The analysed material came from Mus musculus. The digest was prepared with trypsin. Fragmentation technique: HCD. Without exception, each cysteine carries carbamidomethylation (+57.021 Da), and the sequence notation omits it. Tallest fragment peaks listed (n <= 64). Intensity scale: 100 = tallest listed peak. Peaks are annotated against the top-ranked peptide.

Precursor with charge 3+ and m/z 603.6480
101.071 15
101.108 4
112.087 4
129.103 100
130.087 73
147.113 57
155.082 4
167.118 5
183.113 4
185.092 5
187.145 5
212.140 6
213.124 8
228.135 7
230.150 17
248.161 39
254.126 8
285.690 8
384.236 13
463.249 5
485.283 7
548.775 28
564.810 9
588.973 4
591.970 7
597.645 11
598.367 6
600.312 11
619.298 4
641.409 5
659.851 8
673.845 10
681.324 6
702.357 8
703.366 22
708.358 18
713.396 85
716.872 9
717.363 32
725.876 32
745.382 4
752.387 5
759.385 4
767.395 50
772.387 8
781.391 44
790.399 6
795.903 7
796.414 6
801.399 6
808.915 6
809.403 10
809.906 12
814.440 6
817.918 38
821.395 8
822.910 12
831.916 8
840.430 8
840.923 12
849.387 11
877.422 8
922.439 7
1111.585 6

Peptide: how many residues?
16 residues in total.

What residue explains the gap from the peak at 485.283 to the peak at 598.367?
With a residue mass of 113.084, leucine or isoleucine (L/I) matches the gap of 113.084.

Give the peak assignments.
y1+ 147.113, y2+ 248.161, y4+ 463.249, y6+ 681.324, y10++ 548.775, b2+ 228.135, b3+ 384.236, b4+ 485.283, b5+ 598.367, b6+ 713.396, b7+ 814.440, b10++ 564.810, b12++ 673.845, b13++ 717.363, b14++ 781.391, b15++ 831.916, y1-H2O+ 129.103, y1-NH3+ 130.087, y2-H2O+ 230.150, y8-NH3+ 877.422, b10-NH3+ 1111.585, b13-H2O++ 708.358, b14-H2O++ 772.387, b15-H2O++ 822.910, p-H2O+++ 597.645, immonium Q 101.071, immonium K 101.108, immonium R-NH3 112.087

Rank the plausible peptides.
INRTLDTTGRMSSQTK
Chance of being right: 99%